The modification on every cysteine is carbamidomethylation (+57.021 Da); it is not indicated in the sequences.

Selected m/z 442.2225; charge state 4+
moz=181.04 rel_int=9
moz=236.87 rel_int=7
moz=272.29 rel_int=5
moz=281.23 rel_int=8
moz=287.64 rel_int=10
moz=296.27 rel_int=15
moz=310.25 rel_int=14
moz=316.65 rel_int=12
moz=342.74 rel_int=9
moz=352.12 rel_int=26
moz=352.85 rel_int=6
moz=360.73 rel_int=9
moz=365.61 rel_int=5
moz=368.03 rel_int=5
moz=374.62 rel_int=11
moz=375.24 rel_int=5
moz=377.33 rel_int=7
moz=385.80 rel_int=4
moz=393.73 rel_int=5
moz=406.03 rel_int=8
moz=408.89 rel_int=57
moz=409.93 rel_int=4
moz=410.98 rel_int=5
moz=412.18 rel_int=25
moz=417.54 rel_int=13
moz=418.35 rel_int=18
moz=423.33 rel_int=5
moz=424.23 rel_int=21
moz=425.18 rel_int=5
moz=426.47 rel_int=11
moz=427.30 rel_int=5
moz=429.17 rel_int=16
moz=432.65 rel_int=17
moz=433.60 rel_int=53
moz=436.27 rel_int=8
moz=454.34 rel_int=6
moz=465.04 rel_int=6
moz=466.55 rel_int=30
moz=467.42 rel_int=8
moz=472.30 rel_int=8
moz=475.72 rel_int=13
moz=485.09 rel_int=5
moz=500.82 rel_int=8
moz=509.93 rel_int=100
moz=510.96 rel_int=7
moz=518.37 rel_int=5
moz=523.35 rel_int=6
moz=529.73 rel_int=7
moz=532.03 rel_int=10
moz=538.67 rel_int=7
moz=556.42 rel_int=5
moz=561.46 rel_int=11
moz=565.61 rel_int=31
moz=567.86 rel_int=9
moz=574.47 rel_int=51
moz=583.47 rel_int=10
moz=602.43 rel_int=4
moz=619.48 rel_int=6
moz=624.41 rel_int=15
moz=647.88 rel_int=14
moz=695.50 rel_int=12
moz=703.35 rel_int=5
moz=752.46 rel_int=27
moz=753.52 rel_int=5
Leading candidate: K(+6.02)HEAFESDLAAHQDR(+6.02) [99%]
Mods: a heavy SILAC label on K1 and a heavy SILAC label on R15
Calculated monoisotopic mass: 1764.8582 Da
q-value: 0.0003
Observed mass: 1764.861 Da
Stretches of unproven order: K1-H2, E3-A4
Peak assignments:
181.04	y1
272.29	b2
296.27	y2
310.25	b5++
408.89	y7++
418.35	b7++
424.23	y3
425.18	y3 13C
454.34	b4-H2O
466.55	y8++
472.30	b4
475.72	b8++
509.93	y9++
561.46	y4
567.86	b10++
574.47	y10++
619.48	b5
647.88	y11++
703.35	y6

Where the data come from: Taxonomy: Mus musculus. Cleaved with trypsin. Data were collected on LTQ Orbitrap. Fragment tolerance: 0.5 m/z.